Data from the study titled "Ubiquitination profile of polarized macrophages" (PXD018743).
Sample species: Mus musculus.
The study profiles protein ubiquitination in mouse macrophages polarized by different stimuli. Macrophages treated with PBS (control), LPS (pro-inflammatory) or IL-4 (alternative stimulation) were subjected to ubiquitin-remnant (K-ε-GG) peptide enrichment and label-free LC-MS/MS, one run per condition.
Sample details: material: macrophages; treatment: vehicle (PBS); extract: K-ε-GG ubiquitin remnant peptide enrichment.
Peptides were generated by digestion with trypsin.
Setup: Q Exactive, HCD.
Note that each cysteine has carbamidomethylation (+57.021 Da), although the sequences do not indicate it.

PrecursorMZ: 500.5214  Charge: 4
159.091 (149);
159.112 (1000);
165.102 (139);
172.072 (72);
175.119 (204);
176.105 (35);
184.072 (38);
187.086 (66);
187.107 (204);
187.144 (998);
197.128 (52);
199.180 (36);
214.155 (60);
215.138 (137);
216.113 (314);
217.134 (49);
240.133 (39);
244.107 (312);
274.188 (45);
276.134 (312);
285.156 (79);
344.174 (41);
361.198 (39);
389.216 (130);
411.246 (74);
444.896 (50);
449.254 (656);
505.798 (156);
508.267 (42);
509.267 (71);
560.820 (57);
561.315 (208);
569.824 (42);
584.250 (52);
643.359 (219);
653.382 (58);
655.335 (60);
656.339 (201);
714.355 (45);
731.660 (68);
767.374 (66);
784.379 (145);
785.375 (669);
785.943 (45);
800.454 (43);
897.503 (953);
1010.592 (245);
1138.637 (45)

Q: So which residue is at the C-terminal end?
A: It is arginine (R).

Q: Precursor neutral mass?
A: The neutral mass is 1998.056 Da, from (m/z − 1.00728) × 4.

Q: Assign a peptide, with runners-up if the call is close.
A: SVGWGNIFQLPFK(gg)HVR
Probability correct: 99%

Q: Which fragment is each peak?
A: 159.091 immonium W, 159.112 a2, 172.072 int(GN), 175.119 y1, 187.107 b2, 216.113 int(GW-CO), 244.107 int(GW), 274.188 y2, 276.134 int(FQ), 285.156 int(GNI), 389.216 int(IFQ), 411.246 y3, 449.254 y6^2, 505.798 y7^2, 561.315 y8-NH3^2, 569.824 y8^2, 584.250 b6-NH3, 643.359 y9^2, 653.382 y4, 714.355 b7, 800.454 y5, 897.503 y6, 1010.592 y7, 1138.637 y8

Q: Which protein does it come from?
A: Protein unc-93 homolog B1 (Unc93b1, Q8VCW4), residues 321 to 336.

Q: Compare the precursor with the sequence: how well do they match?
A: The theoretical m/z is 500.5220, which gives an error of -1.2 ppm.

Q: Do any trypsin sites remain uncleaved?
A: Missed sites: 0.